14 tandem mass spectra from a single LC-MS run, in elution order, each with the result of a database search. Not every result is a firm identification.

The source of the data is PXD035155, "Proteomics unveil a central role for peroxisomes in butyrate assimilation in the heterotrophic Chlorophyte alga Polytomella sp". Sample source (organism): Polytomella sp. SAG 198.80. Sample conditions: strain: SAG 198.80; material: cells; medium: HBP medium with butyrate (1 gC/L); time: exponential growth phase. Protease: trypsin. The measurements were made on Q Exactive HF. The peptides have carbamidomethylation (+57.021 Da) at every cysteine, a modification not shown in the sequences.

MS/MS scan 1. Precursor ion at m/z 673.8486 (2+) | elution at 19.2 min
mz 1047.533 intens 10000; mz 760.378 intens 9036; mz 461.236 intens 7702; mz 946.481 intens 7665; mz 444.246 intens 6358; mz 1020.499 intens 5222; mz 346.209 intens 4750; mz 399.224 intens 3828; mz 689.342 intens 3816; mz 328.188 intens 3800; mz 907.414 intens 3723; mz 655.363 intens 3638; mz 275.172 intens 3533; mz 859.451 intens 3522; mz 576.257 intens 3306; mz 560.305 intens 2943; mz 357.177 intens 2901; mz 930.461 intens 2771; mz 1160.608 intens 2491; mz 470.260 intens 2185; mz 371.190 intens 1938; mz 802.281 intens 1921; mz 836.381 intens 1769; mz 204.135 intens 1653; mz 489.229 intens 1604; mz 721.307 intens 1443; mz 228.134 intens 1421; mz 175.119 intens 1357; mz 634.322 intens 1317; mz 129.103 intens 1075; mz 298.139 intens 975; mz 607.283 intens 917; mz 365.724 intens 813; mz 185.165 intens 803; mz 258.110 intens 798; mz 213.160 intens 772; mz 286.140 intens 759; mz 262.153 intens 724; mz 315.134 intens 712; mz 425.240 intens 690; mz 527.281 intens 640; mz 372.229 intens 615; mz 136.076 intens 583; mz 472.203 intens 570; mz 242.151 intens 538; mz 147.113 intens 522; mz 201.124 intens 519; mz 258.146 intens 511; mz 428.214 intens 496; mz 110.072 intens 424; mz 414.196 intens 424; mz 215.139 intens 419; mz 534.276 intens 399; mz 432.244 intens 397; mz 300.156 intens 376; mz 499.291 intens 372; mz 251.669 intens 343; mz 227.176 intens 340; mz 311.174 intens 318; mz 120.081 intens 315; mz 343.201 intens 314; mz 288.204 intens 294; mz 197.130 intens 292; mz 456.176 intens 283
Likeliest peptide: GQITSVALSPCGR selected as M+1
Match confidence: 0.90
Next best: GQ(deam)ITSVALSPCGR (0.10)
Deamidation and a 13C precursor both add about 1 Da.
Identified fragments for the first candidate:
mz,ion
175.119,y1
258.146,internal-SVA
343.201,internal-QIT
472.203,y4-NH3
489.229,y4
576.257,y5
689.342,y6
760.378,y7
859.451,y8
946.481,y9
1047.533,y10
1160.608,y11

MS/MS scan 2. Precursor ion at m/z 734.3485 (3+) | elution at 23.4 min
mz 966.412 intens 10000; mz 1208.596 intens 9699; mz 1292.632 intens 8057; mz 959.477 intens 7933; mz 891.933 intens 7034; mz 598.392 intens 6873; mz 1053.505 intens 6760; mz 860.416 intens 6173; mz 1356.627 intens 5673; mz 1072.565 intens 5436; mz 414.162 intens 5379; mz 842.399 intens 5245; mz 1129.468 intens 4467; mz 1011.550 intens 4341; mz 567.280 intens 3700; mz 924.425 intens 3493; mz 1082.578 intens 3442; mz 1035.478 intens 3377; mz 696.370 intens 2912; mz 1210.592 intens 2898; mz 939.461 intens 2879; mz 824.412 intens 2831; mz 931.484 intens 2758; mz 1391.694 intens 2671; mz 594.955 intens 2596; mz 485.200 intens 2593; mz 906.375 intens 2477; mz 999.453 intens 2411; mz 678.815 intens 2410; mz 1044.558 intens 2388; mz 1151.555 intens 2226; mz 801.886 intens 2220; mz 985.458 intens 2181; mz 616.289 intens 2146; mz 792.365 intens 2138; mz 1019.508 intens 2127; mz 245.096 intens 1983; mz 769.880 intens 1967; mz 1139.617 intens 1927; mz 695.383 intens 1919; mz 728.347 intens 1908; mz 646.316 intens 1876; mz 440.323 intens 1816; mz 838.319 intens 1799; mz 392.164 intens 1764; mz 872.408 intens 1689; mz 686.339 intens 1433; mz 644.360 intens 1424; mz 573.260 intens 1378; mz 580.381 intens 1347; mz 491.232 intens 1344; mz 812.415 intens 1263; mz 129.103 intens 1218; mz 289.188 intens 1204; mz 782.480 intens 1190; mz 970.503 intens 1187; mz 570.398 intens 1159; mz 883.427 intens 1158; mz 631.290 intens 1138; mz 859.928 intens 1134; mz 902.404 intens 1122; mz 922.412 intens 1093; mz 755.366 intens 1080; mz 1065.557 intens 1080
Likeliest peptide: ERAESISSVLYPNDSTPEGK with a sodium ion in place of a proton (+21.982 Da) (unlocalised)
Match confidence: 0.40
Identified fragments:
mz,ion
129.103,y1-H2O
573.260,b5
686.339,b6
728.347,prec-H2O+++
755.366,b7-H2O
792.365,b14++
842.399,b8-H2O
860.416,b8
931.484,a9
959.477,b9
966.412,y9
999.453,b18++
1044.558,a10
1072.565,b10
1129.468,y10

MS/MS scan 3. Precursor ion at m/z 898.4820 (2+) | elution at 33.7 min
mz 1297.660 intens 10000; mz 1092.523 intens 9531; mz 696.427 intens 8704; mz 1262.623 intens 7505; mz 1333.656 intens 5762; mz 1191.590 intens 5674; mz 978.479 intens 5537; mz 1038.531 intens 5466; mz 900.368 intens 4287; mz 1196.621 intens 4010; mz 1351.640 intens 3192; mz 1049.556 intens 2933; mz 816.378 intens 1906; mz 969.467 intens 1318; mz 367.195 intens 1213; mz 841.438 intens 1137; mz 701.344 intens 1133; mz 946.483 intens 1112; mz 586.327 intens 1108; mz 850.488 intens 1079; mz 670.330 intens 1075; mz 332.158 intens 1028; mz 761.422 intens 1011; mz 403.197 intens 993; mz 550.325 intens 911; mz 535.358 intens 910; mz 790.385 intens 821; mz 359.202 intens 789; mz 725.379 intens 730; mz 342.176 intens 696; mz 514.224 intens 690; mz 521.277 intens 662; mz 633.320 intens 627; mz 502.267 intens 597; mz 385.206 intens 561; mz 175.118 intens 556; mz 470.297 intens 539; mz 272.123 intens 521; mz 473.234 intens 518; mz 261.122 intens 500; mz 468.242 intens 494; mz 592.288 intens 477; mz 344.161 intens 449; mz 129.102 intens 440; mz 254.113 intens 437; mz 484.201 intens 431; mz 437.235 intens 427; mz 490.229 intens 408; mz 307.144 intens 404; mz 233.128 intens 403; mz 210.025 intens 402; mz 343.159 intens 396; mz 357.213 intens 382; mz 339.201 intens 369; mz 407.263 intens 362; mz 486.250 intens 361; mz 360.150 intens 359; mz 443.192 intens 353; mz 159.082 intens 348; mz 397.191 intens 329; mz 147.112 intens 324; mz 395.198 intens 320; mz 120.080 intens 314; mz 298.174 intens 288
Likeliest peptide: IPSSITFAEAQDKFIK selected as M+1
Match confidence: 0.99
Identified fragments:
mz,ion
120.080,imm(F)
129.102,y1-H2O
147.112,y1
254.113,internal-PSS-H2O
272.123,internal-PSS
298.174,b3
357.213,a4
367.195,b4-H2O
385.206,b4
407.263,y3
486.250,internal-PSSIT
535.358,y4
633.320,internal-PSSITF
761.422,y6-NH3
841.438,y15++
946.483,b9
1049.556,y9
1196.621,y10
1297.660,y11

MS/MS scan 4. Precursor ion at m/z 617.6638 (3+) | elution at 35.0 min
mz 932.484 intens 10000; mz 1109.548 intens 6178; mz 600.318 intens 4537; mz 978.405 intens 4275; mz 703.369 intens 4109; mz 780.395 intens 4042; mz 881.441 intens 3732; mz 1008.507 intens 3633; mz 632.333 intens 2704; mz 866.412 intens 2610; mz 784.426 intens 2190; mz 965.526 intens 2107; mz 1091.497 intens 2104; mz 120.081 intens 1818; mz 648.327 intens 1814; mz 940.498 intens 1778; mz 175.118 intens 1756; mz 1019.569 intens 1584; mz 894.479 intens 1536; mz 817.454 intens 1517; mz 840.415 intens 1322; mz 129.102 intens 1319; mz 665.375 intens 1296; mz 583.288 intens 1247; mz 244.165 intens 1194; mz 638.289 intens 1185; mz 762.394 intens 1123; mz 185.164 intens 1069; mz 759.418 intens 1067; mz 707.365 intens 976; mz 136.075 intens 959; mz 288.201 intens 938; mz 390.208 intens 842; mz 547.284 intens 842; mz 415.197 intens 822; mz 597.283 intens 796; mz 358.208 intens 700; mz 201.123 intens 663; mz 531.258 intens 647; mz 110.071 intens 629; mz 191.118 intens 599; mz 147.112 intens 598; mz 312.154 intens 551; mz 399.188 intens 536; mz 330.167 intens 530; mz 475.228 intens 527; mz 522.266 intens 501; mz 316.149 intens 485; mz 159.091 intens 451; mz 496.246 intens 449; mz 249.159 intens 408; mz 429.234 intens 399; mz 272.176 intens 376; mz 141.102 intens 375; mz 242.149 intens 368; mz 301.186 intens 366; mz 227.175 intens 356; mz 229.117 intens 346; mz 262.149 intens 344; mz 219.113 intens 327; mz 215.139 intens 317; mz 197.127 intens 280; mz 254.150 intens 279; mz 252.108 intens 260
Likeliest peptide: VLDTLSIDLTN(deam)GHINPK
Match confidence: 0.99
Identified fragments:
mz,ion
110.071,imm(H)
129.102,y1-H2O
147.112,y1
185.164,a2
244.165,y2
312.154,internal-LDT-H2O
316.149,internal-SID
330.167,internal-LDT
358.208,y3
429.234,b4
665.375,y6
703.369,y13-NH3++
762.394,y14++
780.395,y7
881.441,y8
1109.548,y10

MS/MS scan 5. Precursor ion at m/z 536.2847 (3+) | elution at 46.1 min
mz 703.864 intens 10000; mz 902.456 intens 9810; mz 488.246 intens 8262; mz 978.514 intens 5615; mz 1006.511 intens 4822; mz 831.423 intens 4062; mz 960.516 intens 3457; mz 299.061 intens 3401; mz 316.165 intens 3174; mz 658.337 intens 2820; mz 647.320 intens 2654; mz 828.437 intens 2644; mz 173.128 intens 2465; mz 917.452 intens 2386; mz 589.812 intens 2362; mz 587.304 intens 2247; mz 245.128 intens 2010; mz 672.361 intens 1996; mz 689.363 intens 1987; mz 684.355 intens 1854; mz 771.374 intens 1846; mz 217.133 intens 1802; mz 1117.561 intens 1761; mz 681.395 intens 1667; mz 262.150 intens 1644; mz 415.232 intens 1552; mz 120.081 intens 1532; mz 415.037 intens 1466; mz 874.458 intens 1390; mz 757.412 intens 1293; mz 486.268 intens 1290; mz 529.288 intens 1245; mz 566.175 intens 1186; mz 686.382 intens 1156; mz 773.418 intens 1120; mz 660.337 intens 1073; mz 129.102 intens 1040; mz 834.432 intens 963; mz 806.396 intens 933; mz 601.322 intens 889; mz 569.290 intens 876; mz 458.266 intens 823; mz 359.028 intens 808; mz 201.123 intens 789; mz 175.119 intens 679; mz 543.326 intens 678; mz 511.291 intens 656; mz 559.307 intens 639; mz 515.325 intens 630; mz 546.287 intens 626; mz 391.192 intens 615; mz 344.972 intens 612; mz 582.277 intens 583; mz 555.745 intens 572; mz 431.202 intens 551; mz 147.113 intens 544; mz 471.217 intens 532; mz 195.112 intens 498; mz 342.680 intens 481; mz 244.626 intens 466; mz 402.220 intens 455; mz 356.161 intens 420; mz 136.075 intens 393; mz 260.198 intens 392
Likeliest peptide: SLIDQVVGTALPESR plus a sodium ion in place of a proton (+21.982 Da), site not determined
Match confidence: 0.90
Identified fragments:
mz,ion
173.128,a2
175.119,y1
201.123,b2
244.626,y4++
262.150,y2
391.192,y3
471.217,y4-NH3
488.246,y4
647.320,y12++
660.337,b6-H2O
672.361,y6
703.864,y13++
773.418,y7
834.432,b8
978.514,a10
1006.511,b10

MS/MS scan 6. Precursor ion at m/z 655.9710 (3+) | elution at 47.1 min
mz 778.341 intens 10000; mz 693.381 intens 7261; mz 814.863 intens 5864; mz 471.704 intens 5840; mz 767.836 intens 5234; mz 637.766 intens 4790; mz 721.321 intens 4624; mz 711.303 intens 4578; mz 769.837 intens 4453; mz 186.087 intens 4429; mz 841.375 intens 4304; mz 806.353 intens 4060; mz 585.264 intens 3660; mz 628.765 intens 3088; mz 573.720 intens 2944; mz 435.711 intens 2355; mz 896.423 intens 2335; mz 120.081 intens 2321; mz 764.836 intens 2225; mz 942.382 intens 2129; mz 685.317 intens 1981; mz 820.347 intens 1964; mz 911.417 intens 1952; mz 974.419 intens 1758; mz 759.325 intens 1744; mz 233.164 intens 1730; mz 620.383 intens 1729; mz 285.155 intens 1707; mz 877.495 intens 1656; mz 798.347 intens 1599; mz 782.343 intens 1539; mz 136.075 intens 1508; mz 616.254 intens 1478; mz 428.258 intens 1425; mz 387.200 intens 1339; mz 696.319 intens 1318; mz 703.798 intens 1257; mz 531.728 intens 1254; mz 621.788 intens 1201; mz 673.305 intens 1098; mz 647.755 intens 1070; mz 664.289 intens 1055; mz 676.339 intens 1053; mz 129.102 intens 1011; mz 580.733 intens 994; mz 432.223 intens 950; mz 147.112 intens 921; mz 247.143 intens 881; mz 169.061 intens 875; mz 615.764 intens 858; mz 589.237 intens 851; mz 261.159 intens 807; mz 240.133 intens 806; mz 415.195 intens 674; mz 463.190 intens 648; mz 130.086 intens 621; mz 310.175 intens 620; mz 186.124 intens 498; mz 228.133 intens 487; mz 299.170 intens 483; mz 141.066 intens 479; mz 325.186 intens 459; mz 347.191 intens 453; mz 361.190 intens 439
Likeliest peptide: ANVFIFPDLNTGNNTYK and a calcium ion in place of two protons (+37.947 Da), position not fixed by the fragments
Match confidence: 0.90
Identified fragments:
mz,ion
120.081,imm(F)
129.102,y1-H2O
130.086,y1-NH3
136.075,imm(Y)
147.112,y1
169.061,b2-NH3
186.087,b2
285.155,b3
310.175,y2
415.195,b4-NH3
432.223,b4
580.733,y10-NH3++
589.237,y10++
628.765,y11-H2O++
637.766,y11++
696.319,y6
711.303,y12++
759.325,y13-NH3++
767.836,y13++
841.375,y14++
911.417,y8

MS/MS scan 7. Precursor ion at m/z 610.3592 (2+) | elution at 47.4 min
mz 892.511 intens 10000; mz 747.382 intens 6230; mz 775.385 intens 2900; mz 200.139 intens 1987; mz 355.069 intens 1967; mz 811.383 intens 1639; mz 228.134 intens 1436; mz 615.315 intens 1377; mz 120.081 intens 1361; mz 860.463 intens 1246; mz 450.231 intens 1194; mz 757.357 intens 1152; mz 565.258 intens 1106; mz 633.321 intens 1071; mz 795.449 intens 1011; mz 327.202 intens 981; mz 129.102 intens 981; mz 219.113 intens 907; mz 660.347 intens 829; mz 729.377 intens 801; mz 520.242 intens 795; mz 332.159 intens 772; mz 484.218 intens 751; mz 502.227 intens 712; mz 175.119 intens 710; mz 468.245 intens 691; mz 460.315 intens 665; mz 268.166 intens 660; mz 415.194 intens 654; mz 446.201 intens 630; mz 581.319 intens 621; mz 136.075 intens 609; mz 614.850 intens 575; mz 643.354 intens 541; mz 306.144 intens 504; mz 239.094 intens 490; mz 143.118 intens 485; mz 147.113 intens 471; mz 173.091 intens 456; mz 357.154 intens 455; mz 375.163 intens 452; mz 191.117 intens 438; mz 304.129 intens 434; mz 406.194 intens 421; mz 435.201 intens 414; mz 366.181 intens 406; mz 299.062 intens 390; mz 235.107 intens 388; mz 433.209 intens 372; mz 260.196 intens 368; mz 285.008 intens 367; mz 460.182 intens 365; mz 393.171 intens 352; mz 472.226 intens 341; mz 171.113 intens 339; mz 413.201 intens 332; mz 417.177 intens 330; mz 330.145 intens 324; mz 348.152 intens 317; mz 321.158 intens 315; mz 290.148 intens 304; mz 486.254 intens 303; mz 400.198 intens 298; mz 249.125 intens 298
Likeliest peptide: NLVPSFTSILK selected as M+1
Match confidence: 0.99
Identified fragments:
mz,ion
120.081,imm(F)
129.102,y1-H2O
147.113,y1
200.139,a2
228.134,b2
260.196,y2
327.202,b3
332.159,internal-PSF
433.209,internal-PSFT
460.315,y4
520.242,internal-PSFTS
633.321,internal-PSFTSI
892.511,y8

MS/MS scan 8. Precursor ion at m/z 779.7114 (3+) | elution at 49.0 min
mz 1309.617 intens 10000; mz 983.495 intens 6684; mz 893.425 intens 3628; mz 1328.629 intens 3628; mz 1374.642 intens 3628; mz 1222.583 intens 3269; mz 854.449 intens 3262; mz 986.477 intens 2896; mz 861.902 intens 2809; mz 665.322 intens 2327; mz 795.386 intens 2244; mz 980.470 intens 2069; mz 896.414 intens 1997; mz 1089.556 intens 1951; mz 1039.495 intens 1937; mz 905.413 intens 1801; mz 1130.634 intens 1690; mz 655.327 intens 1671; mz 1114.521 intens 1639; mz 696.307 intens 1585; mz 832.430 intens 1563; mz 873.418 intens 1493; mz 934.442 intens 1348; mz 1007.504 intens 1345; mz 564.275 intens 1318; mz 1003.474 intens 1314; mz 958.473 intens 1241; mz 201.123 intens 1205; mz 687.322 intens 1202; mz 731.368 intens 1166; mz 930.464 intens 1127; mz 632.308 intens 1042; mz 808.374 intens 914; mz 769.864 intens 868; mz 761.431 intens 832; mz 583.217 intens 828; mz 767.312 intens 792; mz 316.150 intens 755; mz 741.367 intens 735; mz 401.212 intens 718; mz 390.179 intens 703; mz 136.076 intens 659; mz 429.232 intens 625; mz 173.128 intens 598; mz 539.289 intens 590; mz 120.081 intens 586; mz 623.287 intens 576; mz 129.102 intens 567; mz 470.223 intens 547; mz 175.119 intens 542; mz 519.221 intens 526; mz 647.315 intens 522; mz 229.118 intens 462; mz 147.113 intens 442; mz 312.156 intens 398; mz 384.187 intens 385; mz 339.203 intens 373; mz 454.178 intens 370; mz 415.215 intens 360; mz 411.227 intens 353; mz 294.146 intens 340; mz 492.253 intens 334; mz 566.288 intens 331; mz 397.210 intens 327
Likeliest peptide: RPGLDMALEMSELDLTYPER selected as M+1
Match confidence: 0.99
Identified fragments:
mz,ion
136.076,imm(Y)
175.119,y1
384.187,y3-NH3
401.212,y3
492.253,b9++
539.289,b5
564.275,y4
647.315,y5-H2O
665.322,y5
741.367,b7
854.449,b8
893.425,y7
983.495,b9
1114.521,b10
1222.583,y10

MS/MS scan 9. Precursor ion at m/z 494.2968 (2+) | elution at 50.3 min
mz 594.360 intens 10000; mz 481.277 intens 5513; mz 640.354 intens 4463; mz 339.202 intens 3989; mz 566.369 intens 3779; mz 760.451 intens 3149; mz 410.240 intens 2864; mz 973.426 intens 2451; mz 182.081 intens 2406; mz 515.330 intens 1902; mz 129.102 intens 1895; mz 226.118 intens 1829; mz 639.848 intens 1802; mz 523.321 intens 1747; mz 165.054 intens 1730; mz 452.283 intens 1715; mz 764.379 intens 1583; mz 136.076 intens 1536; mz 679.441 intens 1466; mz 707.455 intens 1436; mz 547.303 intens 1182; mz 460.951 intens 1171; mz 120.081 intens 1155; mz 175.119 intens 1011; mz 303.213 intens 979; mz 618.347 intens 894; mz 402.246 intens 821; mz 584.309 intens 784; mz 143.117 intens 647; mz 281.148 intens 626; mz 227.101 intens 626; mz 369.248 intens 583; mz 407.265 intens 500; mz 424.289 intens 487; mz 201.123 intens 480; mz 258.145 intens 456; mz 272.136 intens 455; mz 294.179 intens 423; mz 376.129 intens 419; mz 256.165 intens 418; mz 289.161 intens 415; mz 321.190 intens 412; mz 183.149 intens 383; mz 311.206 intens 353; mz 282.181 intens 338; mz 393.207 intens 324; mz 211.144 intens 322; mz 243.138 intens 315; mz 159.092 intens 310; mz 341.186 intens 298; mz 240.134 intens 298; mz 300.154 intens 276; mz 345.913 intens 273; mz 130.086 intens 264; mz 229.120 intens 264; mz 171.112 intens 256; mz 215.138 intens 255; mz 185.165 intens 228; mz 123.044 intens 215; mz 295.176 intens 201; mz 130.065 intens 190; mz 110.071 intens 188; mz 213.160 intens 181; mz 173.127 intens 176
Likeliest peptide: LPQLAAIVY
Match confidence: 0.99
Identified fragments:
mz,ion
136.076,imm(Y)
182.081,y1
183.149,a2
211.144,b2
256.165,internal-LAA
281.148,y2
311.206,a3
321.190,b3-H2O
339.202,b3
369.248,internal-LAAI
410.240,internal-PQLA
424.289,a4
452.283,b4
481.277,internal-PQLAA
523.321,b5
566.369,a6
594.360,b6

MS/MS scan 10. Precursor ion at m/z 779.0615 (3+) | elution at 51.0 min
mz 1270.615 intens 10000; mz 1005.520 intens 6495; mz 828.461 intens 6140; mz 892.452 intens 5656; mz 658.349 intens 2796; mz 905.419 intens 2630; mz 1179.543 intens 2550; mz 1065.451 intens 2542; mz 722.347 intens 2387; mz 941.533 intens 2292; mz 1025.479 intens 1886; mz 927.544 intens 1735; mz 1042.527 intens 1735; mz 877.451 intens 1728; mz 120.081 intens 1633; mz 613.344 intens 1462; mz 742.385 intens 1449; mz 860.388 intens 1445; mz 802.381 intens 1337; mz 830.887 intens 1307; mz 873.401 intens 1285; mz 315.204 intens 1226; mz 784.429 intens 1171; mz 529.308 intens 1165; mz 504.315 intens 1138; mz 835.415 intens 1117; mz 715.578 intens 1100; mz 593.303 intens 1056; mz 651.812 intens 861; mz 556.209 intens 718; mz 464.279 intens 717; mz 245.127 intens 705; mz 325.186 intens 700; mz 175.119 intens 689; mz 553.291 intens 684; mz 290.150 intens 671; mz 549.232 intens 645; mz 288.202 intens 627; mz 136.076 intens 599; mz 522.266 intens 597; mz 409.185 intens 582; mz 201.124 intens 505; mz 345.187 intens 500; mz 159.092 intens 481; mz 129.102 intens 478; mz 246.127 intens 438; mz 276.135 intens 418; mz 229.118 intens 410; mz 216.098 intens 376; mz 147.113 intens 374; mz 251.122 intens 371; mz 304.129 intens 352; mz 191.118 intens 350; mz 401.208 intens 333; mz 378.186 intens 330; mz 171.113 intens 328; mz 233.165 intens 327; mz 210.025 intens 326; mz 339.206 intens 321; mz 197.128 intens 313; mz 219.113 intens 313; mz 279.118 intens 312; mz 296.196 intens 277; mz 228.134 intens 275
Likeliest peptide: AFSQDPQVAVNTALGLEALSM(ox)R selected as M+1
Match confidence: 0.75
Next best: AFSQDPQVAVN(deam)TALGLEALSM(ox)R (0.15)
Deamidation and a 13C precursor both add about 1 Da.
Identified fragments for the first candidate:
mz,ion
120.081,imm(F)
175.119,y1
191.118,a2
219.113,b2
325.186,internal-PQV
345.187,y3-CH4SO
409.185,y3
522.266,y4
529.308,y5-CH4SO
549.232,b5
593.303,y5
658.349,y6-CH4SO
722.347,y6
873.401,b8
892.452,y8
941.533,y9-CH4SO
1005.520,y9

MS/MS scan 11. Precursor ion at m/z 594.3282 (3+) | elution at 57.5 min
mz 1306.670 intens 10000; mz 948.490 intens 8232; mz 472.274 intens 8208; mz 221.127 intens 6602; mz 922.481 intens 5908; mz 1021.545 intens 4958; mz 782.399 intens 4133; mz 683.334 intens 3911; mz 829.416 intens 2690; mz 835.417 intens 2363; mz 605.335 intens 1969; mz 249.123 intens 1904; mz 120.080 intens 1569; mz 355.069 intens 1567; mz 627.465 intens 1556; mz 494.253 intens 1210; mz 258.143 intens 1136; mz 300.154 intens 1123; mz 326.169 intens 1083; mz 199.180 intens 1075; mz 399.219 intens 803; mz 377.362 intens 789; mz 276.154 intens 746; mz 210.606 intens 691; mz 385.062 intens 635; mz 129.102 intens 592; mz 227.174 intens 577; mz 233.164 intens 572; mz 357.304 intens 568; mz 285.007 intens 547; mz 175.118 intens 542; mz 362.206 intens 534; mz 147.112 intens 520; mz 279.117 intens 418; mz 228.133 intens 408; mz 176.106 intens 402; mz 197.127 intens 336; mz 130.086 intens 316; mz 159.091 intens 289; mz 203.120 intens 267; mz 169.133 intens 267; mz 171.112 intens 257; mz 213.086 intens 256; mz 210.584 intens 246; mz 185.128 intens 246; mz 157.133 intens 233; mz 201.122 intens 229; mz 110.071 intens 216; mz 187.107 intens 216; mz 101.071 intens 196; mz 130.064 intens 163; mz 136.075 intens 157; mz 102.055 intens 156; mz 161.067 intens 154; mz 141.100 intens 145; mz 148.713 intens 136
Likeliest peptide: TFLLADVVVTDIPVEK with a sodium ion in place of a proton (+21.982 Da) (unlocalised)
Match confidence: 0.90
Identified fragments:
mz,ion
102.055,imm(E)
120.080,imm(F)
129.102,y1-H2O
130.086,y1-NH3
147.112,y1
157.133,internal-LA-CO
169.133,internal-PV-CO
185.128,internal-LA
197.127,internal-PV
199.180,internal-LL-CO
201.122,internal-VT
221.127,a2
227.174,internal-LL
249.123,b2
258.143,y2-H2O
276.154,y2
326.169,internal-DIP
362.206,b3
472.274,y4
683.334,b6
782.399,b7
1306.670,y12

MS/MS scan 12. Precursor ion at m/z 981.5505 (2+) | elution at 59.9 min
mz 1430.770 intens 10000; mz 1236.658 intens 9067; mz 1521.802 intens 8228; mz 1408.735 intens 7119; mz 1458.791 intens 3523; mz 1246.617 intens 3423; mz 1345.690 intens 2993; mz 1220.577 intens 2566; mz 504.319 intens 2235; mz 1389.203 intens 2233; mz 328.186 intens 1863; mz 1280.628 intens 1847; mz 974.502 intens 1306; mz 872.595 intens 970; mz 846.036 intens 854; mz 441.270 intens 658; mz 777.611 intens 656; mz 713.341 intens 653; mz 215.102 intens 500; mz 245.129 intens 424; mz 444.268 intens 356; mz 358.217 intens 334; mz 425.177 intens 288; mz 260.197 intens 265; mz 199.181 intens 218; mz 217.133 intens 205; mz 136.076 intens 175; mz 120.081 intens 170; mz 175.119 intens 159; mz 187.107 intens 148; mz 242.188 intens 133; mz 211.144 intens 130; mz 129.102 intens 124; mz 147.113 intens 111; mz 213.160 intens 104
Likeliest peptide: DVLIITAPGSGAEVIPFLK plus a sodium ion in place of a proton (+21.982 Da), site not determined
Match confidence: 0.90
Identified fragments:
mz,ion
120.081,imm(F)
129.102,y1-H2O
147.113,y1
187.107,a2
211.144,internal-IP
213.160,internal-VL
215.102,b2
217.133,internal-PF-CO
242.188,y2-H2O
245.129,internal-PF
260.197,y2
328.186,b3
441.270,b4
504.319,y4
1236.658,y12
1246.617,b13
1345.690,b14
1408.735,y14
1458.791,b15
1521.802,y15

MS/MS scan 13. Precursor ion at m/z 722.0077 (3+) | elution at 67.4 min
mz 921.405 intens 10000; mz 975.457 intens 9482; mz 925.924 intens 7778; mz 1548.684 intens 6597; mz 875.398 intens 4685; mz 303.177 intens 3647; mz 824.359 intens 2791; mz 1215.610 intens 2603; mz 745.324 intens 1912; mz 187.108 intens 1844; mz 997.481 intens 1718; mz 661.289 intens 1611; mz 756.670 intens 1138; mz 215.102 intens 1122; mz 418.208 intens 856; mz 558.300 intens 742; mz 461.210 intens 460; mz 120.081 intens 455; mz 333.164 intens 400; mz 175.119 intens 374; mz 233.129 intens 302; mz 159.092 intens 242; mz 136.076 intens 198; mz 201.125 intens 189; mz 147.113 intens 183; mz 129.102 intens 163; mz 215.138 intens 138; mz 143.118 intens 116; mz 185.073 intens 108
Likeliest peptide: unidentified

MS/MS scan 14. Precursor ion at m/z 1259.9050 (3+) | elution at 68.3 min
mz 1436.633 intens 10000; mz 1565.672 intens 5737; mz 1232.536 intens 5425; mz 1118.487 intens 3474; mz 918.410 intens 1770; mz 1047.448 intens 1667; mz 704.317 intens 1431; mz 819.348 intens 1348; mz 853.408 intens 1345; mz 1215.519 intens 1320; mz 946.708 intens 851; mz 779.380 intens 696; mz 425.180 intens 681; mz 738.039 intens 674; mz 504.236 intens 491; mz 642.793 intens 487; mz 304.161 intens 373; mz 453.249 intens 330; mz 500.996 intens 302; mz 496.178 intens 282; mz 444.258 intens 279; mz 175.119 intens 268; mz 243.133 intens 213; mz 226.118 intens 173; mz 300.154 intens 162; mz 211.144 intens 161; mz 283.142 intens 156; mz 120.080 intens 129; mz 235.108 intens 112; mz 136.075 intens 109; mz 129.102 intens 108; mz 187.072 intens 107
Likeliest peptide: YFNVSLETCDGSLELLDAALEGFNAEVDEAAEER selected as M+1
Match confidence: 0.90
Identified fragments:
mz,ion
120.080,imm(F)
136.075,imm(Y)
175.119,y1
187.072,internal-DA
243.133,internal-LE
283.142,a2
300.154,internal-LDA
304.161,y2
425.180,b3
504.236,y4
704.317,y6
819.348,y7
853.408,b7
918.410,y8
1047.448,y9
1118.487,y10
1215.519,y11-NH3
1232.536,y11
1436.633,y13
1565.672,y14